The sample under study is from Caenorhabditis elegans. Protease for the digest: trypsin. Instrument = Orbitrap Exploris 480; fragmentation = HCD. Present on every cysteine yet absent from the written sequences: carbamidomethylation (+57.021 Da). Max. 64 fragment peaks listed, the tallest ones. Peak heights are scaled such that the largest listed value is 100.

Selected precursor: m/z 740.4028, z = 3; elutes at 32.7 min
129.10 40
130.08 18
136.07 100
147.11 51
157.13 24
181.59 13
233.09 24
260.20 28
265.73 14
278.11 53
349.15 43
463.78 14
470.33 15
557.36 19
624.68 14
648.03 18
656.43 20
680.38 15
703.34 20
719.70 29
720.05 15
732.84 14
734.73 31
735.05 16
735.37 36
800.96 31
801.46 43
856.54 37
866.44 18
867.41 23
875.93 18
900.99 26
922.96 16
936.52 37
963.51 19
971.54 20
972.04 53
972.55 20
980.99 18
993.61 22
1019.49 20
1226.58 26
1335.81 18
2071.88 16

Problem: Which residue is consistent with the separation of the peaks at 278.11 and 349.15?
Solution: The peaks are 71.04 apart, matching alanine (A) with residue mass 71.04.

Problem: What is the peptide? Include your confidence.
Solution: YNAAAQHQTIQHTVVSPLLK (0.99)

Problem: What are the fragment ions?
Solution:
129.10 y_1-18
130.08 y_1-17
136.07 imm(Y)
147.11 y_1
260.20 y_2
278.11 b_2
349.15 b_3
470.33 y_4
557.36 y_5
648.03 y_18^3
656.43 y_6
732.84 b_13^2
734.73 precursor-17^3
800.96 y_14^2
801.46 y_14^2 iso1
856.54 y_8
866.44 b_16-18^2
971.54 y_18^2
993.61 y_9
1226.58 b_11
1335.81 y_12